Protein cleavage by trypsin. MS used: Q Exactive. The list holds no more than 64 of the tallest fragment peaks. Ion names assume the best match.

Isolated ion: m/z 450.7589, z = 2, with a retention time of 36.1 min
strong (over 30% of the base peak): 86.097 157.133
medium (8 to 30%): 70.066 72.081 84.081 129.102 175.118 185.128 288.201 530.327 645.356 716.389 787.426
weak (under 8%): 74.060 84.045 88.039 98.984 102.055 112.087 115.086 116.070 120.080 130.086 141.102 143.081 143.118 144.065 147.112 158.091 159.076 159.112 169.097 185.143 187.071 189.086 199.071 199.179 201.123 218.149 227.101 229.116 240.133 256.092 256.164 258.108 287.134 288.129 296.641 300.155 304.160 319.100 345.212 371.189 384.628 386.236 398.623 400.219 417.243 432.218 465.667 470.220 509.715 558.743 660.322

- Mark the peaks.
  175.12 y1, 304.16 y2, 417.24 y3, 530.33 y4, 645.36 y5, 716.39 y6, 787.43 y7, 185.13 b2, 256.16 b3, 371.19 b4, 158.09 y1-NH3, 287.13 y2-NH3, 400.22 y3-NH3, 157.13 a2, 115.09 internal-AA-CO, 143.08 internal-AA, 159.08 internal-AD-CO, 187.07 internal-AD, 201.12 internal-DI-CO, 229.12 internal-DI, 258.11 internal-AAD, 300.16 internal-ADI, 84.05 E-H2O immonium, 86.10 L/I immonium, 88.04 D immonium, 102.06 E immonium, 112.09 R-NH3 immonium

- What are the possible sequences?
  LAADIIER, high, 99%

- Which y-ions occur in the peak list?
  y1, y2, y3, y4, y5, y6 and y7.

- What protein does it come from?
  histidine kinase (NITMOv2_3271, A0A0K2GFN3), residues 778 to 785.